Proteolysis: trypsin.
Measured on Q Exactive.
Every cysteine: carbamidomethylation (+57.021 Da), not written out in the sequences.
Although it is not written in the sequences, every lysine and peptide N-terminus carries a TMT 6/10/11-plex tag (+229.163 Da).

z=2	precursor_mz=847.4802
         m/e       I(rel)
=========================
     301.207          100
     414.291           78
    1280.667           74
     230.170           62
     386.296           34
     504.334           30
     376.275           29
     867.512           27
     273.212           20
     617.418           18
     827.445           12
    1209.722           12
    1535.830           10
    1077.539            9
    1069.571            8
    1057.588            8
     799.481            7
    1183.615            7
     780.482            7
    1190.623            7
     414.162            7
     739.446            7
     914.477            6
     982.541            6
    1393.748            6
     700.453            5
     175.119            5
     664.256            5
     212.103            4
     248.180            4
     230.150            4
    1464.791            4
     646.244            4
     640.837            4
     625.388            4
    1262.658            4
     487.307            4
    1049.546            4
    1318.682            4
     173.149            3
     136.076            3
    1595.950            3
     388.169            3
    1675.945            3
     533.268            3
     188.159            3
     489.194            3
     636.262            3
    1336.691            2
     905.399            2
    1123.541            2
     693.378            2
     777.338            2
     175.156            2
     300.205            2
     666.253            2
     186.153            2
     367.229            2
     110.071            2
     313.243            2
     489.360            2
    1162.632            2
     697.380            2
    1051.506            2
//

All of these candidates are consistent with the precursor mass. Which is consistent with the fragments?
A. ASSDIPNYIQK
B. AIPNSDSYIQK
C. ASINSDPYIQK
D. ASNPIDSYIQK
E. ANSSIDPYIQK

Pick B, AIPNSDSYIQK. Number of matched b and y ions: 11 for A, 20 for B, 11 for C, 14 for D and 11 for E.

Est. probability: 99%
Fragment ions: y1 +K (376.275) | y2 +Q (504.334) | y3 +I (617.418) | y4 +Y (780.482) | y5 +S (867.512) | y6 +D (982.541) | y7 +S (1069.571) | y8 +N (1183.615) | y9 +P (1280.667) | y9++ (640.837) | y10 +I (1393.748) | y10++ (697.380) | b1 +A (301.207) | b2 +I (414.291) | b4 +PN (625.388) | b6 +SD (827.445) | b7 +S (914.477) | b8 +Y (1077.539) | b9 +I (1190.623) | b10 +Q (1318.682) | y2-NH3 (487.307) | y9-H2O (1262.658) | a1 (273.212) | a2 (386.296) | a8 (1049.546) | a9 (1162.632) | internal-PN (212.103) | internal-PNSD (414.162) | internal-PNSDSY (664.256) | imm. Y (136.076) | cleaved tag (230.170)